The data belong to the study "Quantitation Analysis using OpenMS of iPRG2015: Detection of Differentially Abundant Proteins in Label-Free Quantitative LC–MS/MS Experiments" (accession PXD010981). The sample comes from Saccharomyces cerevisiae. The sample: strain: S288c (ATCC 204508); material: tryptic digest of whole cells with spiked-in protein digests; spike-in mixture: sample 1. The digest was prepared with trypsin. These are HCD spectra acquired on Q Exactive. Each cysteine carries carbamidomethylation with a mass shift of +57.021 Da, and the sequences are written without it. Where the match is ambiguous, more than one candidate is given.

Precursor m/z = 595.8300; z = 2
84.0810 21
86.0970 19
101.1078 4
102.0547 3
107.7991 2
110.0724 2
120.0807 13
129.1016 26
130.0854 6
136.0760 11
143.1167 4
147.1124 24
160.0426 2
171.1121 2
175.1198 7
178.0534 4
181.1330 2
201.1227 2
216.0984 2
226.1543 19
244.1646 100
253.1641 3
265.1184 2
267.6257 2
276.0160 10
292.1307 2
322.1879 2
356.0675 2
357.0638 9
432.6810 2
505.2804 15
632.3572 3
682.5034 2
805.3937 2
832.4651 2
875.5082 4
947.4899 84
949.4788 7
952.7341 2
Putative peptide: IRYQALSDPK (0.90)
PTMs: none; Chemical formula: C53H87N15O16; Mass error: -0.1 ppm; Backbone bonds with an ion: 3 of 9; From protein: ATP-dependent molecular chaperone HSC82 (HSC82, P15108); Residues: 45-54; Taxon: Saccharomyces cerevisiae
Identified fragments: 244.1646 is y2, 947.4899 is b8, 129.1016 is y1-H2O, 147.1124 is y1, 84.0810 is Imm-K-NH3, 226.1543 is y2-H2O, 86.0970 is Imm-L/I, 136.0760 is Imm-Y, 130.0854 is y1-NH3, 101.1078 is Imm-K, 253.1641 is b2-NH3, 201.1227 is int. LS, 292.1307 is int. YQ, 832.4651 is b7